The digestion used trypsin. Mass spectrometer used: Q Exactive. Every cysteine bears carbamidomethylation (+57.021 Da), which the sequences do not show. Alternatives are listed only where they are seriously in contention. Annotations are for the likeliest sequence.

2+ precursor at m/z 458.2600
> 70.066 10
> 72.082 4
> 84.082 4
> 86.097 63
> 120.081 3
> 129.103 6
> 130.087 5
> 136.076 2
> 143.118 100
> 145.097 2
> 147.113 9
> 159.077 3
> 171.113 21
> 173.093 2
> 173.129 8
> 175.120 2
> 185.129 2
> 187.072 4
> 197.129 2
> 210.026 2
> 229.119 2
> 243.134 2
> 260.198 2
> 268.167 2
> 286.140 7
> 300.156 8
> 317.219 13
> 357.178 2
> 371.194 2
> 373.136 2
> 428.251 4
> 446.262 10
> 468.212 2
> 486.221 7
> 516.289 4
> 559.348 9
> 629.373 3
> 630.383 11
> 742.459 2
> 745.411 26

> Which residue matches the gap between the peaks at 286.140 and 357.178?
The distance between the peaks is 71.038, which fits the residue mass of alanine (A), 71.037.

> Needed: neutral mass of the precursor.
Mass (neutral) 914.505 Da, computed as (m/z − 1.00728) × 2.

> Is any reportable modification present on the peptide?
None to report.

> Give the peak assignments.
imm K-NH3 84.08
imm L/I 86.10
y1-H2O 129.10
y1-NH3 130.09
a2 143.12
y1 147.11
internal-DA-CO 159.08
b2 171.11
internal-AI 185.13
internal-DA 187.07
internal-LD 229.12
internal-IE 243.13
y2 260.20
b3 286.14
internal-LDA 300.16
y3 317.22
b4 357.18
internal-AIEG 371.19
y4-H2O 428.25
y4 446.26
y5 559.35
y6 630.38
y7 745.41

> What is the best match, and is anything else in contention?
GLDAIEGIK
Posterior probability: 0.99

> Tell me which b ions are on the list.
b2, b3 and b4.

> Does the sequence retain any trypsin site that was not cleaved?
The peptide contains none.

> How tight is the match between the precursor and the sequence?
From the calculated m/z, 458.2609, an error of -2.0 ppm follows.